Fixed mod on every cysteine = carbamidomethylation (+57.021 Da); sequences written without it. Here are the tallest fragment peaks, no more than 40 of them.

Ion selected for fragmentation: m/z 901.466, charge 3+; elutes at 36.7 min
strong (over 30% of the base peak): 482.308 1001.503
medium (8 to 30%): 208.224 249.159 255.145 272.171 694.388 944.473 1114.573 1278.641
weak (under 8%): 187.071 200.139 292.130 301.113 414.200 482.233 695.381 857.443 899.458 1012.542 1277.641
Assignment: KTSKYQYLGENIYIGSYPDPIPR
P(correct): 0.90
Formula: C125H188N30O37; Monoisotopic mass: 2701.3752 Da; Bond coverage: 10 of 22; Order taken from the database: K1-Y7, G9-I12, P18-D19, P20-I21, P22-R23
Fragment assignments:
482.308 y4
1001.503 y9
1114.573 y10
694.388 y6
1278.641 y22-H2O++
255.145 y2-NH3
272.171 y2
944.473 y8
1277.641 y11
414.200 int(LGEN)
301.113 int(GEN)
1012.542 b8
899.458 b7
857.443 y7
187.071 int(GE)
292.130 int(YQ)

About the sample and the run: Enzyme: trypsin. Measurements were performed with Q Exactive HF as the instrument.